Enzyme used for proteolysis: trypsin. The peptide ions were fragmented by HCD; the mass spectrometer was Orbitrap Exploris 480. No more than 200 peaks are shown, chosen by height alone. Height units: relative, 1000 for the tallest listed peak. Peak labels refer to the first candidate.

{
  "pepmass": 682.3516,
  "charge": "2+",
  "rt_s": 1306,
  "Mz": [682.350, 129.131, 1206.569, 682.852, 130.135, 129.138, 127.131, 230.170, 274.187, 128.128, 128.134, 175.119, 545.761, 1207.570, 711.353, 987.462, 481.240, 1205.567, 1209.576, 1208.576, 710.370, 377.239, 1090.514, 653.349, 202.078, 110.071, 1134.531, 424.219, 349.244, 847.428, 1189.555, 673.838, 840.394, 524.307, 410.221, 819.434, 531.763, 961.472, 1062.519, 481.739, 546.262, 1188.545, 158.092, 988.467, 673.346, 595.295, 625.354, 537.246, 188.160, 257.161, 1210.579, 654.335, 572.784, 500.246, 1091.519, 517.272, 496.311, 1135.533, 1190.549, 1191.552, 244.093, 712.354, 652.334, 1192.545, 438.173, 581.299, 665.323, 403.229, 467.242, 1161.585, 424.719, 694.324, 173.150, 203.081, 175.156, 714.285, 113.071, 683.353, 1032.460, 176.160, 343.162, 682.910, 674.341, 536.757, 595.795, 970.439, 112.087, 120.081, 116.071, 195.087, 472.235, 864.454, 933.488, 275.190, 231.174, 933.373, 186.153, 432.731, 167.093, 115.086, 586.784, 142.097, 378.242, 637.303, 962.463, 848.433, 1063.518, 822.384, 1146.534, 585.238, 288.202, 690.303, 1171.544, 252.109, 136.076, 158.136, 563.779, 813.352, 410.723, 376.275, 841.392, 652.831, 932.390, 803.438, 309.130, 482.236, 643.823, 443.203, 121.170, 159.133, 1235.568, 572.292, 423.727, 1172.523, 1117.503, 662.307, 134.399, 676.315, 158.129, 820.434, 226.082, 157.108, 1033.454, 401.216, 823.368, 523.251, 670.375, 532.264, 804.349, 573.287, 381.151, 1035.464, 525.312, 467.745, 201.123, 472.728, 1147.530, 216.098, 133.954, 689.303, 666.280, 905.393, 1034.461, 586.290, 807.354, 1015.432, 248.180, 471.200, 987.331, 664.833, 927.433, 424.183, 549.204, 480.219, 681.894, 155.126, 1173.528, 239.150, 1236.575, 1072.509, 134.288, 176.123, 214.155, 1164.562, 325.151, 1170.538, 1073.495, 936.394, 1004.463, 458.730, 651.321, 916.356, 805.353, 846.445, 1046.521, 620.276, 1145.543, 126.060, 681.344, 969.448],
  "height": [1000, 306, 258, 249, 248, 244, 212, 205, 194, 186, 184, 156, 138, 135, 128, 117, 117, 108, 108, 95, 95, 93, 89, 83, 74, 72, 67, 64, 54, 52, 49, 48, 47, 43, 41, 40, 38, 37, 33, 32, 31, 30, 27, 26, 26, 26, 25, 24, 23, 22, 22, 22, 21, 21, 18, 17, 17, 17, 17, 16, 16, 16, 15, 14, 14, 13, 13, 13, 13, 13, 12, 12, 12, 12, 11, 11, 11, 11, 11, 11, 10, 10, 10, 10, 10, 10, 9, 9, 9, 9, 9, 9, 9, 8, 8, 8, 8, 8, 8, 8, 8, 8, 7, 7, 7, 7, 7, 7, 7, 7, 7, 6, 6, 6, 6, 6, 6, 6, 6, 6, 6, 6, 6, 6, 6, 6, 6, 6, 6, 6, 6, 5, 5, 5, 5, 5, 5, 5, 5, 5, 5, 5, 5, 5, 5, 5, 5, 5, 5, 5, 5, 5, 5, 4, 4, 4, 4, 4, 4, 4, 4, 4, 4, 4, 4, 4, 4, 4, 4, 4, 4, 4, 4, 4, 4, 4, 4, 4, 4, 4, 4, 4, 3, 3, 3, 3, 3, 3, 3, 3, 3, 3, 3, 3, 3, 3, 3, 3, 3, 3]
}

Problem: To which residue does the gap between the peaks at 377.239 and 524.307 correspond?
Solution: Taking the difference yields 147.068, in agreement with phenylalanine (F), residue mass 147.068.

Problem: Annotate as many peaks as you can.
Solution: 175.12 -> y_1 +R, 274.19 -> y_2 +V, 403.23 -> y_3 +E, 517.27 -> y_4 +N, 654.34 -> y_5 +H, 711.35 -> y_6 +G, 840.39 -> y_7 +E, 987.46 -> y_8 +F, 377.24 -> b_1 +(+229.16)-F, 524.31 -> b_2 +F, 653.35 -> b_3 +E, 710.37 -> b_4 +G, 847.43 -> b_5 +H, 424.22 -> b_5(2+), 961.47 -> b_6 +N, 481.24 -> b_6(2+), 1090.51 -> b_7 +E, 545.76 -> b_7(2+), 595.30 -> b_8(2+) +V, 157.11 -> y_1-H2O, 158.09 -> y_1-NH3, 257.16 -> y_2-NH3, 500.25 -> y_4-NH3, 637.30 -> y_5-NH3, 694.32 -> y_6-NH3, 822.38 -> y_7-H2O, 823.37 -> y_7-NH3, 969.45 -> y_8-H2O, 970.44 -> y_8-NH3, 472.24 -> b_6-H2O(2+), 472.73 -> b_6-NH3(2+), 1072.51 -> b_7-H2O, 1073.50 -> b_7-NH3, 536.76 -> b_7-H2O(2+), 537.25 -> b_7-NH3(2+), 586.29 -> b_8-H2O(2+), 586.78 -> b_8-NH3(2+), 349.24 -> a_1, 496.31 -> a_2, 625.35 -> a_3, 819.43 -> a_5, 1062.52 -> a_7, 673.35 -> p-H2O(2+), 673.84 -> p-NH3(2+), 682.35 -> p(2+), 167.09 -> int(GH-CO), 195.09 -> int(GH), 216.10 -> int(NE-CO), 226.08 -> int(NE-H2O), 244.09 -> int(NE), 252.11 -> int(HN), 309.13 -> int(GHN), 325.15 -> int(NEV-H2O), 343.16 -> int(NEV), 381.15 -> int(HNE), 438.17 -> int(EGHN), 471.20 -> int(FEGH), 480.22 -> int(HNEV), 110.07 -> Imm-H, 112.09 -> Imm-R-NH3, 120.08 -> Imm-F, 230.17 -> cleaved tag, 127.13 -> reporter, 128.13 -> reporter, 128.13 -> reporter, 129.13 -> reporter, 129.14 -> reporter, 130.14 -> reporter, 176.12 -> y_1+i, 231.17 -> cleaved tag+i, 275.19 -> y_2+i, 378.24 -> b_1+i, 424.72 -> b_5(2+)+i, 481.74 -> b_6(2+)+i, 525.31 -> b_2+i, 546.26 -> b_7(2+)+i, 595.80 -> b_8(2+)+i, 674.34 -> p-NH3(2+)+i, 682.85 -> p(2+)+i, 683.35 -> p(2+)+2i, 712.35 -> y_6+i, 820.43 -> a_5+i, 841.39 -> y_7+i, 848.43 -> b_5+i, 988.47 -> y_8+i, 1063.52 -> a_7+i, 1091.52 -> b_7+i

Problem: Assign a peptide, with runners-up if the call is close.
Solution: (+229.16)-FFEGHNEVR
Posterior probability: 0.99
Other contenders: none close

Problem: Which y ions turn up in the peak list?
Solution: y1, y2, y3, y4, y5, y6, y7 and y8.